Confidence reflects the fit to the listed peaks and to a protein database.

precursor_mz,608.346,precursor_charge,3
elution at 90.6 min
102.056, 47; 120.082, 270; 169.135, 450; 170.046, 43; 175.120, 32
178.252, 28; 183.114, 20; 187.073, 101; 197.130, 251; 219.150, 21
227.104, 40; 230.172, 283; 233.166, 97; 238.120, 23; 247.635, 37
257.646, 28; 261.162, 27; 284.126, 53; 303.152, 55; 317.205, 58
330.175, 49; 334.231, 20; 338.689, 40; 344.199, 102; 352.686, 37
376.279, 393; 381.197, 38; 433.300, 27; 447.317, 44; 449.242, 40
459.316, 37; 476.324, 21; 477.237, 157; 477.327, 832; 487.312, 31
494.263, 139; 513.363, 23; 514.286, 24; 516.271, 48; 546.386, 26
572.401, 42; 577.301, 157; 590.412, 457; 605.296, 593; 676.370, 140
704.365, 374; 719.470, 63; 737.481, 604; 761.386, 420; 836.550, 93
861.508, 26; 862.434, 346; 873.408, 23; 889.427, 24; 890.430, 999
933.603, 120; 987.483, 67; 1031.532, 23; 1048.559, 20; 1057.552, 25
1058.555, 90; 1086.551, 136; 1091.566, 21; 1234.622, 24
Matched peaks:
| m/z | ion |
|---|---|
| 376.279 | y1 |
| 477.327 | y2 |
| 590.412 | y3 |
| 737.481 | y4 |
| 836.550 | y5 |
| 933.603 | y6 |
| 317.205 | b1 |
| 477.237 | b2 |
| 605.296 | b3 |
| 704.365 | b4 |
| 761.386 | b5 |
| 890.430 | b6 |
| 987.483 | b7 |
| 1086.551 | b8 |
| 459.316 | y2-18 |
| 572.401 | y3-18 |
| 719.470 | y4-18 |
| 873.408 | b6-17 |
| 449.242 | a2 |
| 577.301 | a3 |
| 676.370 | a4 |
| 862.434 | a6 |
| 1058.555 | a8 |
| 169.135 | PV-28 internal |
| 187.073 | GE internal |
| 197.130 | PV internal |
| 227.104 | EP internal |
| 233.166 | FL-28 internal |
| 261.162 | FL internal |
| 284.126 | GEP internal |
| 344.199 | PVF internal |
| 102.056 | E immonium |
| 120.082 | F immonium |
| 230.172 | intact tag |
Best hit: [TMT6plex]-SC[Carbamidomethyl]QVGEPVFLTK[TMT6plex] [near certain]
Modified residues: a TMT 6/10/11-plex tag on the N-terminus, carbamidomethylation on C2 and a TMT 6/10/11-plex tag on K12
Chemical formula: C76[13C]8H137N17[15N]2O23S
Theoretical neutral mass: 1822.0065 Da
Backbone bonds with an ion: 11 of 11
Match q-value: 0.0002
Protein match: Antitoxin (Dhaf_3301, B8G2G9)
Protein's organism: Desulfitobacterium hafniense
Observed mass: 1822.016 Da

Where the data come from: The sample comes from Desulfitobacterium hafniense DCB-2. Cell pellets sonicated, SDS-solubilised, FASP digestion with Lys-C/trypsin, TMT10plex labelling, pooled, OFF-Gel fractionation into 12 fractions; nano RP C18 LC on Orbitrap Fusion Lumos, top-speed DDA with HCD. Sample details: strain: DCB-2; material: cells; extract: OFF-Gel peptide fraction; fraction: 07. enzyme=trypsin. Fragmentation was carried out by HCD, with Orbitrap Fusion Lumos as the instrument.